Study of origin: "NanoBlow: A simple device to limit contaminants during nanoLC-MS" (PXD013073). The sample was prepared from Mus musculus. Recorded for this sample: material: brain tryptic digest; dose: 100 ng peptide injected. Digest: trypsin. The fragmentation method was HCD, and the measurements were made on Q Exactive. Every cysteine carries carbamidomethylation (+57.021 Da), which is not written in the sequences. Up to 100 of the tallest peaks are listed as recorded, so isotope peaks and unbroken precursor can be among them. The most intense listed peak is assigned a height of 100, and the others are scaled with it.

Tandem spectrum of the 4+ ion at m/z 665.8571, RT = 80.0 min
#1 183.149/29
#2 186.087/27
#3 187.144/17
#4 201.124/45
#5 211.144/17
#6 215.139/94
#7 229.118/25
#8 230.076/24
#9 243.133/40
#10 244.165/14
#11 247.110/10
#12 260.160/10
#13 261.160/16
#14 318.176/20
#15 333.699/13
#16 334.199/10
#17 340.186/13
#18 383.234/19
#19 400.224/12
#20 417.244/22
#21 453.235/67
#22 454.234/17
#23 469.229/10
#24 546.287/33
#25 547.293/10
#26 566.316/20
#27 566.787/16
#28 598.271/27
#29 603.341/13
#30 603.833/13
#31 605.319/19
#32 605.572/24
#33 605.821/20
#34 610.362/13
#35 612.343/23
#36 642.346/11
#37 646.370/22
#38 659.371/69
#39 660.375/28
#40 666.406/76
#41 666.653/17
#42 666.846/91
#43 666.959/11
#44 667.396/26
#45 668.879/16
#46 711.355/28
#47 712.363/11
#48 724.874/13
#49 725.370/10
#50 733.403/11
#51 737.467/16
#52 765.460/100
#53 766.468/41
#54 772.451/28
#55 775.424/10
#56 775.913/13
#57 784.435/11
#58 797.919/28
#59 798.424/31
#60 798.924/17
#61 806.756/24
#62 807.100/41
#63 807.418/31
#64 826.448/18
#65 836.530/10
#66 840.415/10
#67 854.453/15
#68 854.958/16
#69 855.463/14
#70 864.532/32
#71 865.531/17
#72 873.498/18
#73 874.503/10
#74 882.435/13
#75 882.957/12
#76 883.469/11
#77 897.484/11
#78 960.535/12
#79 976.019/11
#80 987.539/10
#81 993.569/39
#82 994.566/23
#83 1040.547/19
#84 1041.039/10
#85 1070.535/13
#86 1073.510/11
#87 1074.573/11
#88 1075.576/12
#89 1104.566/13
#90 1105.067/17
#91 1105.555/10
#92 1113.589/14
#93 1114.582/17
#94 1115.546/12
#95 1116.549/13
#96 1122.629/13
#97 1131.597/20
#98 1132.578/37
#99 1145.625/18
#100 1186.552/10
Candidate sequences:
  LEPLEEEIIEENTKPHIMLVQR, firm
Modifications: none
Calculated mass: 2659.3891 Da
Precursor mass error: +3.8 ppm
Matched intensity: 27%
Bond coverage: 11 of 21
Order taken from the database: L1-E2, E7-I8, N12-K14, H16-I17, M18-R22
Assigned peaks: [(646.37, "y5"), (993.57, "y8"), (668.88, "y11 2+"), (733.40, "y12 2+"), (797.92, "y13 2+"), (854.45, "y14 2+"), (1104.57, "y18 2+"), (806.76, "y20 3+"), (605.32, "y20 4+"), (243.13, "b2"), (340.19, "b3"), (711.36, "b6"), (882.96, "b15 2+"), (603.34, "y10-NH3 2+"), (215.14, "a2"), (469.23, "int(EPLE)"), (598.27, "int(PLEEE)"), (605.57, "y20 4+ iso1"), (605.82, "y20 4+ iso2"), (712.36, "b6 iso1"), (798.42, "y13 2+ iso1"), (798.92, "y13 2+ iso2"), (854.96, "y14 2+ iso1"), (855.46, "y14 2+ iso2"), (994.57, "y8 iso1"), (1105.07, "y18 2+ iso1")]
Looks chimeric with: DRLPLAVVGSNTIIEVNGK, 3+, precursor 665.71. Ions: y3 318.18, y4 417.24, y5 546.29, y6 659.37, b7 765.46, y7 772.45, b8 864.53, y8 873.50, y9 987.54, y10 1074.57, b11 1122.63, y11 1131.60